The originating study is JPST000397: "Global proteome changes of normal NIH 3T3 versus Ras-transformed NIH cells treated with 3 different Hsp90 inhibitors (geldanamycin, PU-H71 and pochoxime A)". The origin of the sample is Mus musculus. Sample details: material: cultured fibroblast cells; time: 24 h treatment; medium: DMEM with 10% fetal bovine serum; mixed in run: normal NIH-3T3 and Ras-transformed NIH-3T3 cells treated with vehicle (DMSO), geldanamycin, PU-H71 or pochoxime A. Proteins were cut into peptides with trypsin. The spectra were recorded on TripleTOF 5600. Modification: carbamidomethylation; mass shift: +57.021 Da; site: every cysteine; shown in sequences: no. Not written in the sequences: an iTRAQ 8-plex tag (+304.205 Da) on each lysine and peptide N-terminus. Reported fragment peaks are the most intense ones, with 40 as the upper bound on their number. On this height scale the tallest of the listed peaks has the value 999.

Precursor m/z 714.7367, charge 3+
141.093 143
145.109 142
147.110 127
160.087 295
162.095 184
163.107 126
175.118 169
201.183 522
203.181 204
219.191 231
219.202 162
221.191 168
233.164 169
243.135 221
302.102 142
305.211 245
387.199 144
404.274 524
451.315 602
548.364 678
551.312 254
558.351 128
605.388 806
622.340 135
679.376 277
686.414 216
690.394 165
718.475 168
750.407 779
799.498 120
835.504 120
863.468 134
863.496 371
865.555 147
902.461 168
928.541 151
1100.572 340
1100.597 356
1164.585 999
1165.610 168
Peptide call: VM[+15.9949]AGALEGDIFIGPK, probability 65%; VM[+15.9949]AGALEGDLFIGPK, probability 30%
Mass alone cannot separate the I and L versions.
Precursor neutral mass: 2141.188 Da
Assignments (best match): {"1164.585": "b9+", "605.388": "y3+", "750.407": "b5+", "548.364": "y2+", "451.315": "y1+", "404.274": "b1+", "863.496": "b6+", "679.376": "b4+", "551.312": "b2+", "305.211": "intact tag", "686.414": "b5-CH4SO+", "718.475": "y4+", "865.555": "y5+", "622.340": "b3+", "558.351": "b3-CH4SO+"}